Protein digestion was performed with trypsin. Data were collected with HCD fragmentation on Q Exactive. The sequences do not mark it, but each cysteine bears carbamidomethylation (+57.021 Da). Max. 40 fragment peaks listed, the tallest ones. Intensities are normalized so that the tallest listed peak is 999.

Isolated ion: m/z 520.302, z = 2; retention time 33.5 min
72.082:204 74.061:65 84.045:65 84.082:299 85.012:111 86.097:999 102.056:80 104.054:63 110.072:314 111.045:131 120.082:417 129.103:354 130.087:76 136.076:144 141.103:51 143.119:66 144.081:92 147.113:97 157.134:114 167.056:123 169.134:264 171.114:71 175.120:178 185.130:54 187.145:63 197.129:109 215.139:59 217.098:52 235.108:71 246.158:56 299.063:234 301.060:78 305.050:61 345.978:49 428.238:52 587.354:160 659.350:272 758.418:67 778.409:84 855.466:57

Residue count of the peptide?
10 residues long.

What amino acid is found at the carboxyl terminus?
Arginine, i.e. R.

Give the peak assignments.
175.120 y_1 +R
246.158 y_2 +A
659.350 y_6
758.418 y_7 +V
855.466 y_8 +P
428.238 y_8++
185.130 b_2 +IA
157.134 a_2
72.082 imm V
84.045 imm E-H2O
86.097 imm L/I
102.056 imm E

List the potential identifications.
1. IAPVGINEAR (confidence 99%)

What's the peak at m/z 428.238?
The peak at m/z 428.238 is assigned to y_8++, which represents the last 8 residues (PVGINEAR), charge 2+.

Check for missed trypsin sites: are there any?
None.

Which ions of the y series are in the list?
y1, y2, y6, y7 and y8.

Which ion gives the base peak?
That's imm L/I at m/z 86.097, in other words the immonium ion of leucine or isoleucine.